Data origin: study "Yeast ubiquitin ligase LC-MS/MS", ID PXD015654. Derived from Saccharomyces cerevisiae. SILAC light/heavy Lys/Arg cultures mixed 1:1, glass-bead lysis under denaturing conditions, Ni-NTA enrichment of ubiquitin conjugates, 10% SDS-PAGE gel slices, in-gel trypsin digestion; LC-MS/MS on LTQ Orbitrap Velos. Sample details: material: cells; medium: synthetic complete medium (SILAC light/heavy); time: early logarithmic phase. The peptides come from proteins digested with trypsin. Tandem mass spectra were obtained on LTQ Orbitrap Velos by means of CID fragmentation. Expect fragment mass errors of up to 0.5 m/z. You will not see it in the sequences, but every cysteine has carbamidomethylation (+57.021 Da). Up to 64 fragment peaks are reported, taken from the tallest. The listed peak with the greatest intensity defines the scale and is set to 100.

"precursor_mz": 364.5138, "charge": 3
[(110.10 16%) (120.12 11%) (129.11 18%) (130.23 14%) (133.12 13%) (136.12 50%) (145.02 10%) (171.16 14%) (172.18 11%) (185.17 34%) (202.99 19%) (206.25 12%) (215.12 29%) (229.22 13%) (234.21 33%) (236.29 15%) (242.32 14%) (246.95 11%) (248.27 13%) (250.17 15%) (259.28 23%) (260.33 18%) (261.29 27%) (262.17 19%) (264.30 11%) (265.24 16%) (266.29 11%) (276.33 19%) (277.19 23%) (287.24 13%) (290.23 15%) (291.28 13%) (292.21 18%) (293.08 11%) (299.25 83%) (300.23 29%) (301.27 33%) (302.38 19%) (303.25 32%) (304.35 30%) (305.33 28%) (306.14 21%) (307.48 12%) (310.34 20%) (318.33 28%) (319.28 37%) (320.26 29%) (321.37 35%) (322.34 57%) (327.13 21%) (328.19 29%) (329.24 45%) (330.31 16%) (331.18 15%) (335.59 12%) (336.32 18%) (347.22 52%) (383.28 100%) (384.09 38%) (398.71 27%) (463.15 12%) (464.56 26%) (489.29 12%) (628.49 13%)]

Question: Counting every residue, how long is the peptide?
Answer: Its length is 9 residues.

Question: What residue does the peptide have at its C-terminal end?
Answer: The residue is lysine (K).

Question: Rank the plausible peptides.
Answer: YYHGSHLSK - highly likely, 95%

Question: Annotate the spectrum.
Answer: y2 = 234.21, y3 = 347.22, y6 = 628.49, y7++ = 383.28, b2 = 327.13, b4++ = 261.29, a2 = 299.25, immonium H = 110.10, immonium Y = 136.12